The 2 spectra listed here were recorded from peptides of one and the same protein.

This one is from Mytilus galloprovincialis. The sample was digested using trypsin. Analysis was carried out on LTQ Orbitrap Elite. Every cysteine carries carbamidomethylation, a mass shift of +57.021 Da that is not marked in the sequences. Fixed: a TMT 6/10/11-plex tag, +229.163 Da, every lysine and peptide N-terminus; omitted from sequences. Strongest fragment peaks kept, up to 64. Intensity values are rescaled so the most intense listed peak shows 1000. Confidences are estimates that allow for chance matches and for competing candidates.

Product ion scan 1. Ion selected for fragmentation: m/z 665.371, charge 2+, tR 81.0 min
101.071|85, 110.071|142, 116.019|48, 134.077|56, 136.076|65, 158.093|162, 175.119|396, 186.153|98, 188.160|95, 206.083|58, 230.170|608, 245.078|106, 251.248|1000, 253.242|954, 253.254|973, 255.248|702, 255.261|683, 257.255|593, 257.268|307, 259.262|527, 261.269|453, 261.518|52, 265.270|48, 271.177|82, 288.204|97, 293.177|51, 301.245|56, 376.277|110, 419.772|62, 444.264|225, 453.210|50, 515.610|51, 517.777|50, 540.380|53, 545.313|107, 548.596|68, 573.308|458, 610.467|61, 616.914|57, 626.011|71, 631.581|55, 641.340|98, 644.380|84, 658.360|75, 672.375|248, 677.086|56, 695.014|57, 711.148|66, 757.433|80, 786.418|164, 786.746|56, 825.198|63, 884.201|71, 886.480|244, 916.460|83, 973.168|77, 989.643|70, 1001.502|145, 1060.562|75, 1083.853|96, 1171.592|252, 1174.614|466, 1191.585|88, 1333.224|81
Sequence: VDEVNQQLR, very strong
Peak identities:
whole tag	230.170
b3	573.308
y1	175.119
b4	672.375
y7	886.480
b2	444.264
b5	786.418
y1-NH3	158.093
y8	1001.502
a3	545.313
y5-NH3	641.340
y2	288.204
immonium Q	101.071
a4	644.380
y2-NH3	271.177
y6	757.433
y5	658.360
a1	301.245

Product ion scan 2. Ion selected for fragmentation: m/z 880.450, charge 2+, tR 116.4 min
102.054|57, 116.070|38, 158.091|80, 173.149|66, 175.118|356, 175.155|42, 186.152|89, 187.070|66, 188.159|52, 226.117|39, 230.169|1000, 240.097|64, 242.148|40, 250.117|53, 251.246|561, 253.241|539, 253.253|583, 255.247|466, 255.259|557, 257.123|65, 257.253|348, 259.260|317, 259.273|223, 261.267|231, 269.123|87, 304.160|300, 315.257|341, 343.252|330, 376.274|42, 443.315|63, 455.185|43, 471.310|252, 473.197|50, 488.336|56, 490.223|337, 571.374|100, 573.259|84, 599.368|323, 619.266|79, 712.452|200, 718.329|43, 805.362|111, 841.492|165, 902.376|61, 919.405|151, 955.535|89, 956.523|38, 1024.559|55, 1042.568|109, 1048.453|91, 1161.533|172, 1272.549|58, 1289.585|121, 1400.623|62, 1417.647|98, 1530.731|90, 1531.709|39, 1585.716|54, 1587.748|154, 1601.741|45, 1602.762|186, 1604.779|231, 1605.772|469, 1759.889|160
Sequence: LQQLENSVEGEER, very strong
Peak identities:
whole tag	230.169
y1	175.118
a1	315.257
y4	490.223
b1	343.252
b3	599.368
y2	304.160
b2	471.310
b4	712.452
y10	1161.533
b5	841.492
parent	1759.889
y8	919.405
y11	1289.585
y7	805.362
b7	1042.568
a3	571.374
y12	1417.647
y9	1048.453
b6	955.535
y1-NH3	158.091
y5	619.266
a2	443.315
y12-NH3	1400.623
y8-NH3	902.376
immonium E	102.054
b7-H2O	1024.559
y4-NH3	473.197
y6	718.329

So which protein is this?
Ribosome-binding protein 1 (MGAL_10B058790, A0A8B6CZE9).

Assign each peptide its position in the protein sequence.
VDEVNQQLR (164-172), LQQLENSVEGEER (540-552).

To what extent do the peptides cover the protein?
They account for 22 of the protein's 745 residues (3%).